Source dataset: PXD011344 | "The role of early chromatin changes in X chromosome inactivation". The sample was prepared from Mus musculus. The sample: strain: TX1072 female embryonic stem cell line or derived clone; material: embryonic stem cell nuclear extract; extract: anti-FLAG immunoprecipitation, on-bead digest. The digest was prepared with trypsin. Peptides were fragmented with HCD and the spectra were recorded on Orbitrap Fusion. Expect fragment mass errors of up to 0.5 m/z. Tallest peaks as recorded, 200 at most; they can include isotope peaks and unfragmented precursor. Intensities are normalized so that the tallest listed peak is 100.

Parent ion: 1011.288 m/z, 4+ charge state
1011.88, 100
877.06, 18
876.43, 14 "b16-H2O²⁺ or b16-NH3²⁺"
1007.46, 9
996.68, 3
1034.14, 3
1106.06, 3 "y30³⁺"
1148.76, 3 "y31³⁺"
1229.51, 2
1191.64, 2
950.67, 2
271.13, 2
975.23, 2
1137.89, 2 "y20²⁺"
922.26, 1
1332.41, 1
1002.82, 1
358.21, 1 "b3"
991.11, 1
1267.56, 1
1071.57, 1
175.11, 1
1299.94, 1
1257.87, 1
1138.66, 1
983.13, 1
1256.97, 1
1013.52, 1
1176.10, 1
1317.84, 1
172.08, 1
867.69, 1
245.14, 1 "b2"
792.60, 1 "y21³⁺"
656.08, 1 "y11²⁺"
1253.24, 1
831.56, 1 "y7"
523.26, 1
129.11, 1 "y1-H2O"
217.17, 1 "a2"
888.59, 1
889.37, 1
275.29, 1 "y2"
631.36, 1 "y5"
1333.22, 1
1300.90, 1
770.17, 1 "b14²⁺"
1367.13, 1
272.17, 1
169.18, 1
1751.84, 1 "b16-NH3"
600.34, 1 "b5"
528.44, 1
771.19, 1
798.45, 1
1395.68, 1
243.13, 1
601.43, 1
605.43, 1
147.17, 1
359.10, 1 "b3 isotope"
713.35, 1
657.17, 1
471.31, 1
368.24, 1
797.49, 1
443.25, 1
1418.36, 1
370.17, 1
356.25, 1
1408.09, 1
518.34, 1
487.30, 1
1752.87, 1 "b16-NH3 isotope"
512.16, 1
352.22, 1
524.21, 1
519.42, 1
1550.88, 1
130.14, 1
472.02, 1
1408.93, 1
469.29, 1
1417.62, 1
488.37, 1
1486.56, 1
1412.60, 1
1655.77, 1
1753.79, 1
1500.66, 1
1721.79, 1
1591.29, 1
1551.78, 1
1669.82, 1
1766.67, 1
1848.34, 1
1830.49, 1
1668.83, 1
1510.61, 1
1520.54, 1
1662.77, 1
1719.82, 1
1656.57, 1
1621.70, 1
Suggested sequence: LMLLEKDVNPGAKEETPGQRPVVTETHQLAELNEKK
Posterior probability: 99%
PTMs: none
Chemical formula: C175H293N49O58S
Calculated mass: 4041.1205 Da
Explained intensity: 15%
Cleavages seen: 11 of 35
Protein's organism: Mus musculus
Residues whose order the peaks leave open: L1-M2, L4-E5, D7-E14, P17-E25, T26-L29, A30-E31, L32-E34